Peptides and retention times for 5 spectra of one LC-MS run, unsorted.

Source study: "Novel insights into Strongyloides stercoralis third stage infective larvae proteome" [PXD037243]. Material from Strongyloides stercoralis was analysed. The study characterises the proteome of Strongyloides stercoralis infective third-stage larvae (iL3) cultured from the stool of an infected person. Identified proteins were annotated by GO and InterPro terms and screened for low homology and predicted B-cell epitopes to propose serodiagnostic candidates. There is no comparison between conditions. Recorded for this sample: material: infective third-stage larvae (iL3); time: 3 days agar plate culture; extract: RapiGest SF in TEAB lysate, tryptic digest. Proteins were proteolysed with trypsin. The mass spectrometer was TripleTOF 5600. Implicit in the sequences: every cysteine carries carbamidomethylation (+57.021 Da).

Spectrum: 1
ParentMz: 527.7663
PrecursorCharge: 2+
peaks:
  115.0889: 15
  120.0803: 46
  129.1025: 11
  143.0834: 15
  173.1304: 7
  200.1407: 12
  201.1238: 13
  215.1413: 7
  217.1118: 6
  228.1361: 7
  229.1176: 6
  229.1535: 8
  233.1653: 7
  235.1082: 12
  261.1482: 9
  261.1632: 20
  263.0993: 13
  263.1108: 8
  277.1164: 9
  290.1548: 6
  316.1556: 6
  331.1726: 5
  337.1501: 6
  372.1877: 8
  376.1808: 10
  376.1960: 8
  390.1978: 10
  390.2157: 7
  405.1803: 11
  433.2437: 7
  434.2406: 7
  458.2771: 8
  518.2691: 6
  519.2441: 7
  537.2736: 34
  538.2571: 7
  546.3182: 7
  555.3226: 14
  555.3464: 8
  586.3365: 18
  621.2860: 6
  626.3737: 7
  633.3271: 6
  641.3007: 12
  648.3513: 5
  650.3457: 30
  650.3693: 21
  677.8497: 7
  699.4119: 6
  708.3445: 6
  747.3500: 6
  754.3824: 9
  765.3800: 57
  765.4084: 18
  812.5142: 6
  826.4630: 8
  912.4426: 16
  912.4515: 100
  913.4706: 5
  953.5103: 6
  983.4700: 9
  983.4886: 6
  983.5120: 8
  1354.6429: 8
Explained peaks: y3 (390.1978), y4 (537.2736), y5 (650.3457), y6 (765.3800), y7 (912.4426), y8 (983.4886), b2 (143.0834), b3 (290.1548), b4 (405.1803), b5 (518.2691), y1-H2O (129.1025), y3-H2O (372.1877), y5-NH3 (633.3271), a2 (115.0889), parent-NH3++ (519.2441), immonium F (120.0803)
Sequences that fit:
  AAFDLFENK [very strong]
Elution time: 13.6 minutes

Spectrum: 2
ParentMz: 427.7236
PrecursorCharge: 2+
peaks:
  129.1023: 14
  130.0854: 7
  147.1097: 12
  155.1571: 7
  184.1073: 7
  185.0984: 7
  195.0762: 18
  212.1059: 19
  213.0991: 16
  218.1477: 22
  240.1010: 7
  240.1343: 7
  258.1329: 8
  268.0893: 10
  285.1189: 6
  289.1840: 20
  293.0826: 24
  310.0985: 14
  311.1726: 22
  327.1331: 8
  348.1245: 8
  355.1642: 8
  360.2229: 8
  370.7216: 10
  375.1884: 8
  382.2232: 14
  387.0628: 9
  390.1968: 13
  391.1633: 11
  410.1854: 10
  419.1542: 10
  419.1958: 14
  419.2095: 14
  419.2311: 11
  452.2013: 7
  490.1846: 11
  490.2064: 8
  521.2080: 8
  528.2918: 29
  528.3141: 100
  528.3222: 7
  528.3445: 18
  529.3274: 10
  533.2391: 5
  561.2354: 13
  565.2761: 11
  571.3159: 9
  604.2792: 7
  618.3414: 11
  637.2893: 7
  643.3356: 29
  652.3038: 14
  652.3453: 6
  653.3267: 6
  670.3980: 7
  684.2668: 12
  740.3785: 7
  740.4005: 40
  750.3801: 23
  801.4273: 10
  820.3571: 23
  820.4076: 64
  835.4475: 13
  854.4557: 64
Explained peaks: y2 (218.1477), y3 (289.1840), y4 (360.2229), y6 (528.3141), y7 (643.3356), y8 (740.4005), b2 (212.1059), b3 (327.1331), b7 (637.2893), y1-H2O (129.1023), y1-NH3 (130.0854), b2-NH3 (195.0762), b3-NH3 (310.0985), a2 (184.1073), parent-NH3++ (419.2095), PAA internal (240.1343), PAAA internal (311.1726)
Sequences that fit:
  NPDPAAAAK [very strong]
Elution time: 3.6 minutes

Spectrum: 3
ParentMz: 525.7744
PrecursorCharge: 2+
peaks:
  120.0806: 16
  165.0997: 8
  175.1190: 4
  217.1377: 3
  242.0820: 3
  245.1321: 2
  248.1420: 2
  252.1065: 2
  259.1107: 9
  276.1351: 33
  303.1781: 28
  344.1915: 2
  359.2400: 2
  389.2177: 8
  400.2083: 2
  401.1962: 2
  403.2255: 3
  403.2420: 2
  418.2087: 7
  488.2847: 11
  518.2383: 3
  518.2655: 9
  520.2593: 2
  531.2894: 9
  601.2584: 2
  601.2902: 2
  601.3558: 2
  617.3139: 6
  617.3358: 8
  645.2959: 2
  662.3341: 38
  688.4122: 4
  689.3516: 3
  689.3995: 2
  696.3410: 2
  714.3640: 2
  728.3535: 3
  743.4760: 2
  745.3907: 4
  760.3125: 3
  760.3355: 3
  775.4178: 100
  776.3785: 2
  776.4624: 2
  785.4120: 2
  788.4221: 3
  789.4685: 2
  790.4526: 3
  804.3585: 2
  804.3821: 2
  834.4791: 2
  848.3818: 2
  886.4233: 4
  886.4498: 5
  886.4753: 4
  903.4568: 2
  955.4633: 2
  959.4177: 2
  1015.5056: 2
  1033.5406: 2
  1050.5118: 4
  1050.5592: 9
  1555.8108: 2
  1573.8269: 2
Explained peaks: y1 (175.1190), y2 (303.1781), y3 (418.2087), y4 (531.2894), y5 (662.3341), y6 (775.4178), b2 (276.1351), b3 (389.2177), b4 (520.2593), y5-NH3 (645.2959), y7-NH3 (886.4498), b2-NH3 (259.1107), a2 (248.1420), IM-CO internal (217.1377), IM internal (245.1321), immonium F (120.0806)
Sequences that fit:
  FQIMIDQR [very strong]
Elution time: 11.9 minutes

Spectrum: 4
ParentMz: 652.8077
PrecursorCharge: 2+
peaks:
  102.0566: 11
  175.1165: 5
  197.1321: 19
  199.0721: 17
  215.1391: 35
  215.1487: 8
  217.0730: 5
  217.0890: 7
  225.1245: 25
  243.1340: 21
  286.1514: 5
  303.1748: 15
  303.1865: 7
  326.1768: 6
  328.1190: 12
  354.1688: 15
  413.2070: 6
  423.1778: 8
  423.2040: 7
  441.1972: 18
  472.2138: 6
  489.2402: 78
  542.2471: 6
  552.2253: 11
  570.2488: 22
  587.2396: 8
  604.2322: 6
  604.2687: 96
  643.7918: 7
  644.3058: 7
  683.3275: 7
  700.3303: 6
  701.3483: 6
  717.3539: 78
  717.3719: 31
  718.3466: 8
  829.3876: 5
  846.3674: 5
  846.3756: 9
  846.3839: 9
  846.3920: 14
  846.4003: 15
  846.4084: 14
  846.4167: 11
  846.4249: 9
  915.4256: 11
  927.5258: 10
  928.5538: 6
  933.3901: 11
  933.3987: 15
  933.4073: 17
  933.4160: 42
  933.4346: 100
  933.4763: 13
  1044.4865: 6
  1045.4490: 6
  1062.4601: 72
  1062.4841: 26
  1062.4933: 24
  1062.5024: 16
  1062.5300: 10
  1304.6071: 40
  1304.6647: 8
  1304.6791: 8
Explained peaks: y1 (175.1165), y2 (303.1748), y4 (489.2402), y5 (604.2687), y6 (717.3539), y7 (846.3920), y8 (933.4346), y9 (1062.4601), b2 (243.1340), b6 (701.3483), y2-NH3 (286.1514), y4-NH3 (472.2138), y5-NH3 (587.2396), y6-NH3 (700.3303), y8-H2O (915.4256), y9-NH3 (1045.4490), b2-H2O (225.1245), b3-H2O (354.1688), b4-H2O (441.1972), b5-H2O (570.2488), b6-H2O (683.3275), a1 (102.0566), a2 (215.1391), parent-H2O++ (643.7918)
Sequences that fit:
  ELESELDGEQR [very strong]
Elution time: 8.5 minutes

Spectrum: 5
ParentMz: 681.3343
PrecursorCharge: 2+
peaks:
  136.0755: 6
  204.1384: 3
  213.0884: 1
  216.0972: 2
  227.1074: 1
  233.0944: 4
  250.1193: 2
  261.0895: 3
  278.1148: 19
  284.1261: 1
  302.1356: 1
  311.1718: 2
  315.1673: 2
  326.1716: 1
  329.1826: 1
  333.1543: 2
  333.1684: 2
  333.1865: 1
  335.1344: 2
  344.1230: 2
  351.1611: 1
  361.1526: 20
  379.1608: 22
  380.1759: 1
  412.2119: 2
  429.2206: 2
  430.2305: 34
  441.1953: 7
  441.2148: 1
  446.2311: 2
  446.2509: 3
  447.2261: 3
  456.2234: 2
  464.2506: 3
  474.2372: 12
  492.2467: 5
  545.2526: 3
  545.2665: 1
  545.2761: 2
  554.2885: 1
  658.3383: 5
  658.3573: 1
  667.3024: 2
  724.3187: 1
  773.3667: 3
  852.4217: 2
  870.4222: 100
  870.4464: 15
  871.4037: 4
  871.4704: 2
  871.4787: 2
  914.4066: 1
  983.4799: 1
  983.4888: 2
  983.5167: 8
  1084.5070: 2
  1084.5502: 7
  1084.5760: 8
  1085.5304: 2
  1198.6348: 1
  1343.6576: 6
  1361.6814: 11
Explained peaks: y4 (430.2305), y5 (545.2526), y6 (658.3383), y7 (773.3667), y8 (870.4222), y9 (983.5167), y10 (1084.5502), b2 (278.1148), b3 (379.1608), b4 (492.2467), y3-H2O (315.1673), y8-H2O (852.4217), b2-NH3 (261.0895), b3-H2O (361.1526), b4-H2O (474.2372), a2 (250.1193), a3 (351.1611), a4 (464.2506), PD internal (213.0884), NT internal (216.0972), PEG internal (284.1261), NTL-H2O internal (311.1718), LPD internal (326.1716), NTL internal (329.1826), PDLD internal (441.1953), immonium Y (136.0755)
Sequences that fit:
  YNTLPDLDPEGK [very strong]
Elution time: 11.8 minutes